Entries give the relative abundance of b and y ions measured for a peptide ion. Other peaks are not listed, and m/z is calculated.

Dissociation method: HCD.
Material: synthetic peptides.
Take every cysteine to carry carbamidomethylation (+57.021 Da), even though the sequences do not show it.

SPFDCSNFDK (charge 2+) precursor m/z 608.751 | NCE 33
147.113   2778 = y(1)
185.092   4038 = b(2)
262.140   1824 = y(2)
332.160   798 = b(3)
385.661   94 = y(6)++
409.208   1508 = y(3)
447.187   900 = b(4)
516.708   231 = y(8)++
523.251   1219 = y(4)
565.235   4812 = y(9)++
607.218   291 = b(5)
610.283   1980 = y(5)
770.314   4631 = y(6)
808.293   217 = b(7)
885.341   8740 = y(7)
955.361   168 = b(8)
1032.409   10000 = y(8)
1129.462   706 = y(9)

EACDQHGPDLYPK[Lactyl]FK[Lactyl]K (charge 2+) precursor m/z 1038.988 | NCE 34
147.113   2849 = y(1)
347.229   5234 = y(2)
494.297   3203 = y(3)
791.466   10000 = y(5)
798.284   1807 = b(7)
954.529   1265 = y(6)
1336.715   1826 = y(10)

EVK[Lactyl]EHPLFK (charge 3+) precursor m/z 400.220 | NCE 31
147.113   8882 = y(1)
204.136   793 = y(3)++
229.118   2068 = b(2)
252.663   6782 = y(4)++
294.181   6162 = y(2)
321.192   1846 = y(5)++
348.172   1742 = b(5)++
385.713   1768 = y(6)++
407.265   1931 = y(3)
485.771   7930 = y(7)++
504.318   10000 = y(4)
535.306   1140 = y(8)++
641.377   1149 = y(5)
695.336   122 = b(5)
770.420   552 = y(6)
905.473   213 = b(7)